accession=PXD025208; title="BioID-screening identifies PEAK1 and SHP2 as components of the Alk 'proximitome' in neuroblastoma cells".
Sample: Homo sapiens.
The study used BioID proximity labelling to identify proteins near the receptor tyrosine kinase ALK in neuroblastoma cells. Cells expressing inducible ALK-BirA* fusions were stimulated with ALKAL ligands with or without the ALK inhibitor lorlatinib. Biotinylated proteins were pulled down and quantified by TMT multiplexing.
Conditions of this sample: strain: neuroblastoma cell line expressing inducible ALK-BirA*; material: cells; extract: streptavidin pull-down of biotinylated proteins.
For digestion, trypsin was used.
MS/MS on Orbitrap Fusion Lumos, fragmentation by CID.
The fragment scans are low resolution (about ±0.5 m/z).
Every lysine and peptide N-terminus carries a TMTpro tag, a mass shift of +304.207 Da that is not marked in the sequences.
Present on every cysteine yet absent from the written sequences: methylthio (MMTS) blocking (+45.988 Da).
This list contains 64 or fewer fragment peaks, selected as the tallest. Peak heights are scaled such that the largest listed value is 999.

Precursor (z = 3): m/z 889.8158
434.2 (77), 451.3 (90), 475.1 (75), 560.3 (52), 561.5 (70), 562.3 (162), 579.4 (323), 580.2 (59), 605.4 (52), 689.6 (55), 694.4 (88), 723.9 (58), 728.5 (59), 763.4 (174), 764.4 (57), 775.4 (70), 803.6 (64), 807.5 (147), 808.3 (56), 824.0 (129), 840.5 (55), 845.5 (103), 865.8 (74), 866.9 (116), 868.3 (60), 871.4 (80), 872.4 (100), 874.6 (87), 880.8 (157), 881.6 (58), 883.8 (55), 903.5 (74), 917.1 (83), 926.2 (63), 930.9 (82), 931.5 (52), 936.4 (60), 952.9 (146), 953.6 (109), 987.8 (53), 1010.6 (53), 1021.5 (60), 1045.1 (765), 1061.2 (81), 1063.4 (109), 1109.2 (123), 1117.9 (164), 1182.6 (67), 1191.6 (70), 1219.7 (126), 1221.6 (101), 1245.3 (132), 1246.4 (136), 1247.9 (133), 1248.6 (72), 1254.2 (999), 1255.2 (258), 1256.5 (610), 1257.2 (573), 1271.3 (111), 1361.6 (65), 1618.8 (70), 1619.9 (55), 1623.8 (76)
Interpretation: ELTDEEAERLQLEIDQK
Chance of being right: 99%
Chemical formula: C102[13C]14H193N25[15N]4O41
Theoretical neutral mass: 2666.4260 Da
Intensity explained: 38%
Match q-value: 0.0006
Protein match: Nuclear migration protein nudC (NUDC, Q9Y266)
Position in protein: 106-122
Measured neutral mass: 2666.426 Da
Assignments: 451.3 y1, 562.3 y2-NH3, 579.4 y2, 580.2 y2 isotope, 689.6 b9++, 694.4 y3, 723.9 y9++, 763.4 b4, 764.4 b4 isotope, 807.5 y4, 824.0 y11++, 866.9 b12++, 930.9 b13++, 936.4 y5, 952.9 y13++, 987.8 b14++, 1010.6 y14++, 1021.5 b6, 1045.1 b15++, 1061.2 y15++, 1109.2 b16++, 1117.9 y16++, 1221.6 b8, 1618.8 b11, 1619.9 b11 isotope